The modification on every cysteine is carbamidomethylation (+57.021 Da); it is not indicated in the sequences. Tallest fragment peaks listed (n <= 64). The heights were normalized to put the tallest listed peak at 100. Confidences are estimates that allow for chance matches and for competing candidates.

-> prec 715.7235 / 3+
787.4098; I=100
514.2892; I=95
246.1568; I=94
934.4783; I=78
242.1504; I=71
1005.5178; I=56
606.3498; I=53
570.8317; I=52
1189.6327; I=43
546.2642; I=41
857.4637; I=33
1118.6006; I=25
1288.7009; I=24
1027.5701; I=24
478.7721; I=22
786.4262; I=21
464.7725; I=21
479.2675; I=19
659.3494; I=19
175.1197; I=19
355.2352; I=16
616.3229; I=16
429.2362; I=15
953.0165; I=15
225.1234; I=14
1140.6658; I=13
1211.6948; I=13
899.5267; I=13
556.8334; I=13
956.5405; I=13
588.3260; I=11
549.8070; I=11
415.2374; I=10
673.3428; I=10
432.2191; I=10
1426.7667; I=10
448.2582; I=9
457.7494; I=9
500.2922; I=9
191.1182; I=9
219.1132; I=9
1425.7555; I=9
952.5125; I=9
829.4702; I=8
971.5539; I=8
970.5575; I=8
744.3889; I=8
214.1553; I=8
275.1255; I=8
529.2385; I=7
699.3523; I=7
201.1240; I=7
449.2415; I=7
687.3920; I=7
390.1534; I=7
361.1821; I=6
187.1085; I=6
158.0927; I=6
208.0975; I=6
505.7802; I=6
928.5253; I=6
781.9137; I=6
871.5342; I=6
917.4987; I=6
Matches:
1. IQLLDHHVALAFAGLNADAR (99%)
Mods: none | Chemical formula: C96H153N29O27 | Precursor mass error: -0.2 ppm | Matched intensity: 82% | Bonds covered: 16 of 19 | Observed mass: 2144.149 Da | Order not shown by the fragments: I1-Q2, L4-D5, A13-G14
Peak annotations: y1-NH3 at 158.0927, y1 at 175.1197, int. AF-CO at 191.1182, y4-NH3(2+) at 208.0975, a2 at 214.1553, int. AF at 219.1132, b2-NH3 at 225.1234, b2 at 242.1504, y2 at 246.1568, int. HH at 275.1255, b3 at 355.2352, y3 at 361.1821, int. DHH at 390.1534, b7(2+) at 429.2362, y4 at 432.2191, b8(2+) at 478.7721, b9-NH3(2+) at 505.7802, b9(2+) at 514.2892, y5-NH3 at 529.2385, y5 at 546.2642, b10(2+) at 570.8317, b11(2+) at 606.3498, y6 at 659.3494, y7-NH3 at 699.3523, y15(2+) at 781.9137, y8 at 787.4098, a7 at 829.4702, b7 at 857.4637, y9 at 934.4783, y18(2+) at 952.5125, y18(2+) iso1 at 953.0165, b8 at 956.5405, y10 at 1005.5178, b9 at 1027.5701, y11 at 1118.6006, b10 at 1140.6658, y12 at 1189.6327, b11 at 1211.6948, y13 at 1288.7009, y14 at 1425.7555, y14 iso1 at 1426.7667

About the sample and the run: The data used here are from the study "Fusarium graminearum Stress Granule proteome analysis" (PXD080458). The sample originates from Fusarium graminearum. The sample: extract: stress granule-enriched fraction. Protease for the digest: trypsin. Spectra from Q Exactive.